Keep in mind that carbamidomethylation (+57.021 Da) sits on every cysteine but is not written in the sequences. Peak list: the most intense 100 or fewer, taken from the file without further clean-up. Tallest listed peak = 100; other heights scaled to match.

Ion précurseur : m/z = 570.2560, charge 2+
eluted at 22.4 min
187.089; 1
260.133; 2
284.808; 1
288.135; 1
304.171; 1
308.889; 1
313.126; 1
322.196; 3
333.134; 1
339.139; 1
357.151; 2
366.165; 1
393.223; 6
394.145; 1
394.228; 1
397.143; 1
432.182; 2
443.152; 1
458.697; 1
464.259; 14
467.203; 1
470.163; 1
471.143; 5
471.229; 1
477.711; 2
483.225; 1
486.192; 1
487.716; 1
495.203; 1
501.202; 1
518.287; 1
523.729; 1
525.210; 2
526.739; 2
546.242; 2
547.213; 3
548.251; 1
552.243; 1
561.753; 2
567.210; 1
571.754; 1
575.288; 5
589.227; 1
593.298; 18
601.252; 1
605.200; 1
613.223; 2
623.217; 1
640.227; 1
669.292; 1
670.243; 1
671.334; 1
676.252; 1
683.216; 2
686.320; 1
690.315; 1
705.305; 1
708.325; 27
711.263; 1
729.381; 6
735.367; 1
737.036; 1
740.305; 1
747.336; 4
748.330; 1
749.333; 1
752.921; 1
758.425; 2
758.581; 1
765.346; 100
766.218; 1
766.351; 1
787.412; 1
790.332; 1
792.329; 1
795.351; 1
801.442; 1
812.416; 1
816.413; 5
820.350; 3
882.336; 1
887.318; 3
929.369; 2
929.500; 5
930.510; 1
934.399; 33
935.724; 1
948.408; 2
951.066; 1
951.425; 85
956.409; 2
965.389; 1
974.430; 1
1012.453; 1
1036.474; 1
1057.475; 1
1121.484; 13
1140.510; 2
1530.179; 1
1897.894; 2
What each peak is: y3 +AFR (393.223) | y4 +A (464.259) | y5 +E (593.298) | y6 +D (708.325) | y7 +G (765.346) | y8 +W (951.425) | y9^2 +T (526.739) | b4 (432.182) | b5 +D (547.213) | b6 +E (676.252) | b9 +AAF (965.389) | y5-H2O (575.288) | y6-H2O (690.315) | y7-H2O (747.336) | y8-NH3 (934.399) | b3-H2O (357.151) | y3 iso1 (394.228) | y7 iso1 (766.351)
Ranked matches: {"STWGDEAAFR": "99%"}
Modifications: none | Formula: C50H70N14O17 | Backbone bonds with an ion: 8 of 9 | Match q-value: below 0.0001 | Taxon: Periconia digitata | Observed mass: 1138.497 Da | Residues whose order the peaks leave open: A8-F9

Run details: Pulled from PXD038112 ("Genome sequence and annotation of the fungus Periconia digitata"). The biological material was derived from Periconia digitata. The sample: strain: Y3 (CNCM I-4278); material: mycelium. The digestion used trypsin. Instrument: timsTOF Pro.